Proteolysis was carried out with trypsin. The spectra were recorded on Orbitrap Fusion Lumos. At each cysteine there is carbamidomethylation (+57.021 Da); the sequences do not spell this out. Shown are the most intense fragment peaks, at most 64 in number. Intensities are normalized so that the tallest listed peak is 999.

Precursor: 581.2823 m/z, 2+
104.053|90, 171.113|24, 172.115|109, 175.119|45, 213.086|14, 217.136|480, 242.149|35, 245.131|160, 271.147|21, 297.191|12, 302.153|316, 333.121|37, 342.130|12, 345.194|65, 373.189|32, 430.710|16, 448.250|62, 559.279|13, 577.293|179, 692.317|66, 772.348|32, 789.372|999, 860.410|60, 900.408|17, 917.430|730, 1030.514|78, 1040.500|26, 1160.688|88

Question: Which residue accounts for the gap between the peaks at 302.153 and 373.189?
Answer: Spacing 71.036 -> alanine (A), residue mass 71.037.

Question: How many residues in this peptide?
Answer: 11 amino acid residues.

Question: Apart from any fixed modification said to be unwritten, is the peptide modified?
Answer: No, there is none to report.

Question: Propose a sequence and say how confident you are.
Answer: MLGAPDESSVR
Probability: 99%

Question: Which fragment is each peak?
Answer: y1+ = 175.119 | y4+ = 448.250 | y5+ = 577.293 | y6+ = 692.317 | y7+ = 789.372 | y8+ = 860.410 | y8++ = 430.710 | y9+ = 917.430 | y10+ = 1030.514 | b2+ = 245.131 | b3+ = 302.153 | b4+ = 373.189 | y5-H2O+ = 559.279 | y7-NH3+ = 772.348 | y9-NH3+ = 900.408 | a2+ = 217.136 | a4+ = 345.194 | int. LG = 171.113 | int. PD = 213.086 | int. LGA = 242.149 | int. PDE = 342.130 | immonium M = 104.053

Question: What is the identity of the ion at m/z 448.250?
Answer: For m/z 448.250, the assignment is y4+: the last 4 residues (SSVR), charge 1+.

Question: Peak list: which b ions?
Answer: b2, b3 and b4.

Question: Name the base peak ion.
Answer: m/z 789.372 = y7+; the last 7 residues (PDESSVR), charge 1+.

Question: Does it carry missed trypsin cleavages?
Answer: It has none.